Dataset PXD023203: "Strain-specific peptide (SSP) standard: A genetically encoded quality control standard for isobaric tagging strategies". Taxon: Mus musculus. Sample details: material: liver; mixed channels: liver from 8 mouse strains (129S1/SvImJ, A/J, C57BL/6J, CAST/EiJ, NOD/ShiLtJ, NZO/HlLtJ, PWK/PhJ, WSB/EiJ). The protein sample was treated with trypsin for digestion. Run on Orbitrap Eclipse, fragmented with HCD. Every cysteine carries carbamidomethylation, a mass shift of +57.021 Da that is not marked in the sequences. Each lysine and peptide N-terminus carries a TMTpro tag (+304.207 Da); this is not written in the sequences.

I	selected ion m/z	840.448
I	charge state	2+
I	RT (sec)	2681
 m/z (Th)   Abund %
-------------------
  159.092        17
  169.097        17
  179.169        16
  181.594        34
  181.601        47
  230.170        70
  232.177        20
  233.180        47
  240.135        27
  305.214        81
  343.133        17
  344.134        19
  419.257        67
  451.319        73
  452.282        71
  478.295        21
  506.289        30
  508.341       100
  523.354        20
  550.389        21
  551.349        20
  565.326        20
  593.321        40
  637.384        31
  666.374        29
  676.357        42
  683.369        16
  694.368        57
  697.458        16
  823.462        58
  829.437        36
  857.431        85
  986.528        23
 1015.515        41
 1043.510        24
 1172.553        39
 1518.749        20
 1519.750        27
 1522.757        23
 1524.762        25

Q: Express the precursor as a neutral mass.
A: In daltons, 1678.881, from (m/z − 1.00728) × 2.

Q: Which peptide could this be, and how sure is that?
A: {"NSSTYWEGK": 0.99}

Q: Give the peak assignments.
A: 451.319 y1 +K; 508.341 y2 +G; 637.384 y3 +E; 823.462 y4 +W; 986.528 y5 +Y; 419.257 b1 +N; 506.289 b2 +S; 593.321 b3 +S; 694.368 b4 +T; 857.431 b5 +Y; 1043.510 b6 +W; 1172.553 b7 +E; 676.357 b4-18; 478.295 a2; 565.326 a3; 666.374 a4; 829.437 a5; 1015.515 a6; 159.092 imm W; 305.214 cleaved tag

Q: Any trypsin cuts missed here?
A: None.

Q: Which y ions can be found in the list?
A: y1, y2, y3, y4 and y5.

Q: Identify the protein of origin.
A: Threonine--tRNA ligase 1, cytoplasmic (Tars1, Q9D0R2), residues 279 to 287.

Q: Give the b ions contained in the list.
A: b1, b2, b3, b4, b5, b6 and b7.